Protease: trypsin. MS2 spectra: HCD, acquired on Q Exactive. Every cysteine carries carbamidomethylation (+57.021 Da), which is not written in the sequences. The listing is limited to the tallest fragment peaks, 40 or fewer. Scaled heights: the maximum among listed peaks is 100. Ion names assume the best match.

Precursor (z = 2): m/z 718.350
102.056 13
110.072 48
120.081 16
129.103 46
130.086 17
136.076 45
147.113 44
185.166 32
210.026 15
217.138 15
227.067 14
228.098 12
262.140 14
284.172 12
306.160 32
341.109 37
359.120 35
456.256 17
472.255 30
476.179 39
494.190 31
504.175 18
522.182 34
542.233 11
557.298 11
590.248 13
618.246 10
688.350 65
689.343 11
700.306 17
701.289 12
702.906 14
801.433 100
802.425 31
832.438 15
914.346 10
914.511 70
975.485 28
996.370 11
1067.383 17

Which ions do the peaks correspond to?
102.056 a1 | 110.072 imm(H) | 129.103 y1-H2O | 130.086 y1-NH3 | 136.076 imm(Y) | 147.113 y1 | 227.067 b2-H2O | 284.172 y2 | 341.109 b3-H2O | 359.120 b3 | 456.256 y4 | 494.190 a4 | 504.175 b4-H2O | 522.182 b4 | 557.298 y5 | 618.246 b5-NH3 | 688.350 y6 | 801.433 y7 | 914.511 y8

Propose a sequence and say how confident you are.
- EDNYIIMTTAHK (almost certain)

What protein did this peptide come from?
Endoplasmic reticulum lectin 1 (Erlec1, Q8VEH8), residues 63 to 74.

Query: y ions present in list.
y1, y2, y4, y5, y6, y7 and y8.

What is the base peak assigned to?
m/z: 801.433 | Ion: y7 | Description: the last 7 residues (IMTTAHK), charge 1+

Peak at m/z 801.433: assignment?
The signal at m/z 801.433 is annotated y7: the last 7 residues (IMTTAHK), charge 1+.